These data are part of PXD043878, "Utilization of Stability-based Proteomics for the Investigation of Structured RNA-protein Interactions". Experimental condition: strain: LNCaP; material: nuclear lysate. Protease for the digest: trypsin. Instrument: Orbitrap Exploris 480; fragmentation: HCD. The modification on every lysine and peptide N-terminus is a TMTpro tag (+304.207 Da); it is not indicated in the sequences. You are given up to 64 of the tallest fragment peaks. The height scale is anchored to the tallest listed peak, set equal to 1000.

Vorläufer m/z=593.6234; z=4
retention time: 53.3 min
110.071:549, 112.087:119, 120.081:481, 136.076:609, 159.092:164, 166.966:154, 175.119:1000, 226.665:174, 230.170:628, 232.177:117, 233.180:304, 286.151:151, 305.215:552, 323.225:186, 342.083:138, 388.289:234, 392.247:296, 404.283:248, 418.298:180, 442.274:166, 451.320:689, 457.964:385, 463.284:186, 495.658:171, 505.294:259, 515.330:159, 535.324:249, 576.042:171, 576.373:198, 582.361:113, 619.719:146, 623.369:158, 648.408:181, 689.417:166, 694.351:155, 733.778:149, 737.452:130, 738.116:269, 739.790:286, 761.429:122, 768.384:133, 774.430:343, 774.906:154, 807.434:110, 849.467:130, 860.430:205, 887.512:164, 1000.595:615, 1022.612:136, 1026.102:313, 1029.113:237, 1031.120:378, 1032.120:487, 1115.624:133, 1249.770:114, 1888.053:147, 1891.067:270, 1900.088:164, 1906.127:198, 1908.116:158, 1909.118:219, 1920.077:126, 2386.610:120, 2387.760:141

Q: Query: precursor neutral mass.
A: Using (m/z − 1.00728) × 4, the mass is 2370.464 Da.

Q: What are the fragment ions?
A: Imm-R-NH3 at 112.087, y1 at 175.119, y2-NH3 at 286.151, tag ion at 305.215, b1 at 392.247, b4+++ at 457.964, b5+++ at 495.658, y4 at 515.330, b7+++ at 576.042, b7+++ M+1 at 576.373, b8+++ at 619.719, y6 at 774.430, y7 at 887.512, y8 at 1000.595, y9 at 1115.624

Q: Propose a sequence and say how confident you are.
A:
- SKKDLIQMLVQR: 99%

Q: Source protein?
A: DNA topoisomerase 2-beta (TOP2B, Q02880), residues 1090 to 1101.

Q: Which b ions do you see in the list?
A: b1, b4, b5, b7 and b8.